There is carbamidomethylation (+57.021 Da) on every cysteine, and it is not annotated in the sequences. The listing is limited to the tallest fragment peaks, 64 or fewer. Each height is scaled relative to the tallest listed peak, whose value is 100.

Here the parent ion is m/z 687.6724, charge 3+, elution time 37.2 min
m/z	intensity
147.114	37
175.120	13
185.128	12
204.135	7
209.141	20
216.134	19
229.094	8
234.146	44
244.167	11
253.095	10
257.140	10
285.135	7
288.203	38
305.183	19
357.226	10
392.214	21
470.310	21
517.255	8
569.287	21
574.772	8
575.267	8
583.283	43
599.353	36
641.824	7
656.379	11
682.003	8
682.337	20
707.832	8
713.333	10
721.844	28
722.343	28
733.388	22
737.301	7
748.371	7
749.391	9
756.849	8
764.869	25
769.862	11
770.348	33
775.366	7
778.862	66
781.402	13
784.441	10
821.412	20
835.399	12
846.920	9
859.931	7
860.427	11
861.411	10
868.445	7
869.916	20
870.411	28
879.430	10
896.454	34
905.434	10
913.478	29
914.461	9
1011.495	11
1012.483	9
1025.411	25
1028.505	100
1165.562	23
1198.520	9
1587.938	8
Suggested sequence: RSLLEGQEDHYNNLSASK [99%]
Molecular formula: C86H137N27O32 | Precursor error: +1.5 ppm | Bond coverage: 15 of 17 | From protein: Keratin, type I cytoskeletal 19 (KRT19, P08727) | Taxon: Homo sapiens
What each peak is: y1 147.114, y2 234.146, y3 305.183, y4 392.214, y7 733.388, y8 896.454, y9++ 517.255, y10++ 574.772, b3 357.226, b4 470.310, b5 599.353, b6 656.379, b7 784.441, b8 913.478, b9 1028.505, b10 1165.562, b10++ 583.283, b12++ 721.844, b13++ 778.862, b14++ 835.399, y2-H2O 216.134, y8-NH3 879.430, b12-NH3++ 713.333, b13-H2O++ 769.862, b13-NH3++ 770.348, b15-H2O++ 869.916, b15-NH3++ 870.411, b16-H2O++ 905.434, p-NH3+++ 682.003, internal-NN 229.094, internal-DH 253.095, b12++ isotope 722.343

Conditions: The sample originates from Homo sapiens. Recorded for this sample: material: cultured colon cancer cells; method: Q Exactive LC-MS/MS. Fragmentation used: HCD.